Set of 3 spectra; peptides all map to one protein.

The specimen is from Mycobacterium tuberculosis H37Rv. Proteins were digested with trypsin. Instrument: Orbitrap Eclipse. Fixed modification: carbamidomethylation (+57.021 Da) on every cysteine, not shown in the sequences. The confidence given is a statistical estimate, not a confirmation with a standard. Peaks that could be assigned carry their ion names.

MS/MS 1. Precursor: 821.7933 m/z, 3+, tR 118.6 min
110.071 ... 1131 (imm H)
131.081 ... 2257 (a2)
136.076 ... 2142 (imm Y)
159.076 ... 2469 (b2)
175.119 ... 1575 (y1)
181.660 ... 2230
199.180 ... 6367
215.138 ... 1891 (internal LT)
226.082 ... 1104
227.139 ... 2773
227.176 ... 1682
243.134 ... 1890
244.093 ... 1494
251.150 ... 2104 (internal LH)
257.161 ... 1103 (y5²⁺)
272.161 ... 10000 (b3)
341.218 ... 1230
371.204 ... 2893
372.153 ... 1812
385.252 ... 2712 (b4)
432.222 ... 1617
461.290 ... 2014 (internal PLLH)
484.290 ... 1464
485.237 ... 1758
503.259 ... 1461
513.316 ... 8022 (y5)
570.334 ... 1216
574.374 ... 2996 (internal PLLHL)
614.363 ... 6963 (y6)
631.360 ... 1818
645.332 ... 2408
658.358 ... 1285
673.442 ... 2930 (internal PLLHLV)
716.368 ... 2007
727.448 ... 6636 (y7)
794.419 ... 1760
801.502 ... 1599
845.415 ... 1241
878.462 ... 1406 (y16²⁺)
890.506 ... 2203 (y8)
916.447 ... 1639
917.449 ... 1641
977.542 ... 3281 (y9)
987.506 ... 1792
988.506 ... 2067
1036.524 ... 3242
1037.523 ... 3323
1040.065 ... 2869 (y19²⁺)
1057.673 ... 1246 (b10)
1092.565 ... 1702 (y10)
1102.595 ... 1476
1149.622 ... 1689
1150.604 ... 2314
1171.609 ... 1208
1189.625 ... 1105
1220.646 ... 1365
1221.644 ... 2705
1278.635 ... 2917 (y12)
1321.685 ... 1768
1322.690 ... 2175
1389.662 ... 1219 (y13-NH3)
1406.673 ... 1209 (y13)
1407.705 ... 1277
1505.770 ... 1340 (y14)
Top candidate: SALLPLLHLVQGEDSYLTPAGLR
Match confidence: confident
Other possibilities: none close
Likely interfering peptide: LLNEQLTSELTAINQYFLHSK/3 at m/z 821.44, with b2 227.176, b3 341.218, y3 371.204, y4 484.290, y5 631.360, y6 794.419, y8 1036.524, y10 1220.646, y11 1321.685

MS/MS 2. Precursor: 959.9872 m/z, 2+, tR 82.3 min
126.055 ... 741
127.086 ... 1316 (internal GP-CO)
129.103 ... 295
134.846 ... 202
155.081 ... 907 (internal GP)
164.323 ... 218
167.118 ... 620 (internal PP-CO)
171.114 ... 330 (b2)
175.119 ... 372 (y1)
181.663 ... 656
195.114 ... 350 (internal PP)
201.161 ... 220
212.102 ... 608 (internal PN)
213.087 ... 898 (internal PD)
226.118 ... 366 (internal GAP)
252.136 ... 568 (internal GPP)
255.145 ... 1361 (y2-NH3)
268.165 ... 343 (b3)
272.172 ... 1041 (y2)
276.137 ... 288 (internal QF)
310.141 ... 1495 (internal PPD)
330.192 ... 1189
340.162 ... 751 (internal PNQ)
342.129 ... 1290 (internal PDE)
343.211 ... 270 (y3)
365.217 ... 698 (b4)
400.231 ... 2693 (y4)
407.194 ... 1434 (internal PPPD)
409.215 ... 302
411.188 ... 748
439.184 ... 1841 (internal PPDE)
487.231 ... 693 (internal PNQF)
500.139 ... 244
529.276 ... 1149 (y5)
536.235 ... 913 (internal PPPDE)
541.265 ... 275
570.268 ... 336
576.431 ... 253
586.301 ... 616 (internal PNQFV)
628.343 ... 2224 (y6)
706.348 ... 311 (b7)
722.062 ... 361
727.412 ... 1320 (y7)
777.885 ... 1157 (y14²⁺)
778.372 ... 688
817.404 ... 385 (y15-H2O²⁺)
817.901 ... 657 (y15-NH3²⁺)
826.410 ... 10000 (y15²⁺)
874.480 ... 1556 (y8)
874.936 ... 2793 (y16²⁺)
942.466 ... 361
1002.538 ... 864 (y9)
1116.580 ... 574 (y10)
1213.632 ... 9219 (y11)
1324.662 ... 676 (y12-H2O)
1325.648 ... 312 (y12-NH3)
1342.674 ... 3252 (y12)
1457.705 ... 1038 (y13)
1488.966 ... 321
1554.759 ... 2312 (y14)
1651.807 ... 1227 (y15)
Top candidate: LGPPPDEPNQFVVEGAPR
Match confidence: confident
Other possibilities: none close

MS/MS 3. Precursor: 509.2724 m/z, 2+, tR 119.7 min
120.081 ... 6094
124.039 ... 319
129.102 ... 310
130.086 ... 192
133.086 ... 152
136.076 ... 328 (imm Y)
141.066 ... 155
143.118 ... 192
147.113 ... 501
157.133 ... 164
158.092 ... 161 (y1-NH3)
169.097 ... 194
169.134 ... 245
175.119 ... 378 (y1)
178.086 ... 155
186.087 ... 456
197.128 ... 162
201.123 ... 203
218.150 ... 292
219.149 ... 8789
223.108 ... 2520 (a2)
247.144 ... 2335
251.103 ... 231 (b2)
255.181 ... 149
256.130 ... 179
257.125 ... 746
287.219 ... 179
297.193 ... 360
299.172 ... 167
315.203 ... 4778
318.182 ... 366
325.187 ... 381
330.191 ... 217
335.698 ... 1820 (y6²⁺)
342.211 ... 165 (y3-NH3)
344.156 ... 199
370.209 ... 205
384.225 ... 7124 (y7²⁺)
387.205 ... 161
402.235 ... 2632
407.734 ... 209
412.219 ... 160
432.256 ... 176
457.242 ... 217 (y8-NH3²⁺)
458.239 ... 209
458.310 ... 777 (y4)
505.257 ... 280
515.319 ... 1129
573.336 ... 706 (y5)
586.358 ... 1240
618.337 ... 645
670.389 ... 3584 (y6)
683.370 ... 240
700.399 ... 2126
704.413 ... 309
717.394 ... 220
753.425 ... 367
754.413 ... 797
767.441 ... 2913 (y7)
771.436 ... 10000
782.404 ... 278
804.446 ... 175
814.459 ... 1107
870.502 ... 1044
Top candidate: SYPPDVLAR
Match confidence: confident
Other possibilities: none close
Likely interfering peptide: FVANALSPAK/2 at m/z 509.29, with y1 147.113, y2 218.150, b2 247.144, y3 315.203, b3 318.182, y4 402.235, y5 515.319, y6 586.358, y7 700.399, y8 771.436, y9 870.502

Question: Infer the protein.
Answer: NADH-quinone oxidoreductase subunit E (nuoE, P9WIV5).

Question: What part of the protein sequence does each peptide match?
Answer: LGPPPDEPNQFVVEGAPR (13-30), SYPPDVLAR (31-39), SALLPLLHLVQGEDSYLTPAGLR (56-78).

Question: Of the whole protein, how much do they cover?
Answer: The sequence coverage is 50 of 252 residues, equal to 20%.